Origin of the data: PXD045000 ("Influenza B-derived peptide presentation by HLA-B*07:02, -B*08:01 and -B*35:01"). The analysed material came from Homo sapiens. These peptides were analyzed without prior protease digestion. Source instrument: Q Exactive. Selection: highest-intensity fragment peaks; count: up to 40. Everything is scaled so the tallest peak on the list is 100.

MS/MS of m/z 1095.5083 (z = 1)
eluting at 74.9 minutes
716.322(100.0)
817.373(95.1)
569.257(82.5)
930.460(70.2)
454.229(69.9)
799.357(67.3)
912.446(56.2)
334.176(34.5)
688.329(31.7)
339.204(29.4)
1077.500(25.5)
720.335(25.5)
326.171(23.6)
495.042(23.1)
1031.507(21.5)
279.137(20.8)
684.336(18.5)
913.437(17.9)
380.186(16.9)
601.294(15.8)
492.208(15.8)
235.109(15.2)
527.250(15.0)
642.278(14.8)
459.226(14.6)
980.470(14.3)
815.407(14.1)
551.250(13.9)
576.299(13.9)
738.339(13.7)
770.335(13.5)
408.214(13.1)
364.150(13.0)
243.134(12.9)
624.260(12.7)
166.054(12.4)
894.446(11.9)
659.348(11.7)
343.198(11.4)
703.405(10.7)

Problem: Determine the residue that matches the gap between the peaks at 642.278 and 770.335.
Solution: Spacing 128.057 -> glutamine (Q), residue mass 128.059.

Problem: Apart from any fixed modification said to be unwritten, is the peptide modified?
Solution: Yes: oxidation on M9.

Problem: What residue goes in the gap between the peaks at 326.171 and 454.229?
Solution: The gap equals 128.058 and corresponds to glutamine (Q), which has a residue mass of 128.059.

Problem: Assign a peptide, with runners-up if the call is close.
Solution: DPLQDFTLM[Oxidation]
Estimated confidence: 0.99

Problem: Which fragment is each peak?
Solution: y1 at 166.05, y2 at 279.14, y3 at 380.19, y4 at 527.25, y5 at 642.28, y6 at 770.34, y8 at 980.47, b3 at 326.17, b4 at 454.23, b5 at 569.26, b6 at 716.32, b7 at 817.37, b8 at 930.46, y5-H2O at 624.26, b5-H2O at 551.25, b7-H2O at 799.36, b8-H2O at 912.45, b8-NH3 at 913.44, a6 at 688.33, parent-CH4SO at 1031.51, parent-H2O at 1077.50, internal PLQ at 339.20, internal DFT at 364.15, internal QDFT at 492.21, internal PLQDF at 601.29

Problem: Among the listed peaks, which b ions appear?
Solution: b3, b4, b5, b6, b7 and b8.

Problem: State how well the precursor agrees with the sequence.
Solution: Taking 1095.5027 as the calculated m/z, the error equals +5.1 ppm.

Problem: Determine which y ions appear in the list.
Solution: y1, y2, y3, y4, y5, y6 and y8.